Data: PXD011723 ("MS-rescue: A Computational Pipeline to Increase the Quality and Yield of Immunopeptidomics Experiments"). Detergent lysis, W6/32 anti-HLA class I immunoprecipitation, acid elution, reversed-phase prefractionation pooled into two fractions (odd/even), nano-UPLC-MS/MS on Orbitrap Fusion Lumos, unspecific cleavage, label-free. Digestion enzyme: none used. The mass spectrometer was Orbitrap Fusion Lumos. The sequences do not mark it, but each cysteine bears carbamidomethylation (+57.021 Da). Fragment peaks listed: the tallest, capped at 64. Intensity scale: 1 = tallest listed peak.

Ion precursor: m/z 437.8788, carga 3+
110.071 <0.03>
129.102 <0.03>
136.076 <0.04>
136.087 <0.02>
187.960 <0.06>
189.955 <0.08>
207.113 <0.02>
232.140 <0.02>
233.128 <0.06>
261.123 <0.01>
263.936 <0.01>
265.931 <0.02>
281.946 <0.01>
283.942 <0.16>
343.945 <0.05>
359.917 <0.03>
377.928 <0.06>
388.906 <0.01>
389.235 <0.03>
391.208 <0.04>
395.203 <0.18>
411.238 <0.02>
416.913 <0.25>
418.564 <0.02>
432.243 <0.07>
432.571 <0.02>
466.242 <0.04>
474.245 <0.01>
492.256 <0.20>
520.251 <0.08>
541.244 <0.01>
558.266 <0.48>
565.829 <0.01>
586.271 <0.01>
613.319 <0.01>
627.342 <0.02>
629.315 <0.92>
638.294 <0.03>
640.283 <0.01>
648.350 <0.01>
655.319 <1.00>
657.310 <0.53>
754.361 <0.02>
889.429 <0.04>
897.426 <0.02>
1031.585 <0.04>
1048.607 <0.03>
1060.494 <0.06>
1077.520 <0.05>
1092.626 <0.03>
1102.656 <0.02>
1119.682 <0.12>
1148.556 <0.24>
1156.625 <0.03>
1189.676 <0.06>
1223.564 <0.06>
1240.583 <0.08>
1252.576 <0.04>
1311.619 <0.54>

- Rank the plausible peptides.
  AYREHPYGRY
Match probability: 99%

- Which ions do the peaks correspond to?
  655.319 = y5, 629.315 = a5, 1311.619 = precursor, 657.310 = b5, 558.266 = y4, 492.256 = a4, 395.203 = y3, 1240.583 = y9, 520.251 = b4, 1060.494 = y8-NH3, 233.128 = internal PY-CO, 1223.564 = y9-NH3, 1077.520 = y8, 136.076 = imm. Y, 391.208 = b3, 110.071 = imm. H, 638.294 = y5-NH3, 207.113 = a2, 754.361 = b6, 261.123 = internal PY, 586.271 = internal YREH, 541.244 = y4-NH3, 640.283 = b5-NH3, 474.245 = internal PYGR

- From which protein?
  KH domain-containing, RNA-binding, signal transduction-associated protein 1 (KHDRBS1, Q07666), residues 434 to 443.

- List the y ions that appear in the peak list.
  y3, y4, y5, y8 and y9.

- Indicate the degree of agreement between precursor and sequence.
  Theoretical m/z 437.8791; mass error -0.8 ppm.

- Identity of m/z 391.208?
  Ion b3 is the peak at m/z 391.208: the first 3 residues (AYR), charge 1+.